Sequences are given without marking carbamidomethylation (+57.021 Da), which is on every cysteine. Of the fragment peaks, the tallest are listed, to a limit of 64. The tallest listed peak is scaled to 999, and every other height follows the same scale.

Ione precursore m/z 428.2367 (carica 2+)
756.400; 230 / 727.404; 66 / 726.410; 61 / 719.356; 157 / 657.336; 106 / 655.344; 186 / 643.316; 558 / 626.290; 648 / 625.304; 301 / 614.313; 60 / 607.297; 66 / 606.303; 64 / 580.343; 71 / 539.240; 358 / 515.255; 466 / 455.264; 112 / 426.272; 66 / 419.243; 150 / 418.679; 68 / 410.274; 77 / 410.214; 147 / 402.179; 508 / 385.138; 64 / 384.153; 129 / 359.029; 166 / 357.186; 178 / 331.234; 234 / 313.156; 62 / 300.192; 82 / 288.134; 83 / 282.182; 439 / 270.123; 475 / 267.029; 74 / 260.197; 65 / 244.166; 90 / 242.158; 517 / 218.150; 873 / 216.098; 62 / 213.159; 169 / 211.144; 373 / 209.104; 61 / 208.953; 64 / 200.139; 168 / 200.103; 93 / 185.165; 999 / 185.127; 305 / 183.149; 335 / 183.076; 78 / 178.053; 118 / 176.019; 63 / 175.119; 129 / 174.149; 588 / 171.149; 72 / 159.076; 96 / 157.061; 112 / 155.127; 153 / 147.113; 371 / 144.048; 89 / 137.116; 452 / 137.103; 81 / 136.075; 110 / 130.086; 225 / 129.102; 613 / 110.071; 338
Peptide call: VIQSADSK(+8)
Reliability: confident, 99%
Mods: a heavy SILAC label on K8; Elemental formula: C29[13C]6H62N8[15N]2O14; Bonds covered: 6 of 7; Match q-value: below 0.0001; Taxon: Homo sapiens; Precursor neutral mass: 854.459 Da; Order taken from the database: S4-A5
Matched peaks: 137.116 y1-H2O | 155.127 y1 | 185.165 a2 | 213.159 b2 | 242.158 y2 | 313.156 y6-H2O++ | 357.186 y3 | 410.214 y4-H2O | 515.255 y5 | 614.313 b6 | 625.304 y6-H2O | 626.290 y6-NH3 | 643.316 y6 | 756.400 y7

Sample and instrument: The sample analysed here came from Homo sapiens. Conditions of this sample: strain: PC-3; material: cells; extract: streptavidin pull-down of APEX-biotinylated proteins; silac mix: light empty-vector APEX control and heavy APEX-G3BP1. The protease used was trypsin. Measured on Orbitrap Fusion Lumos (HCD).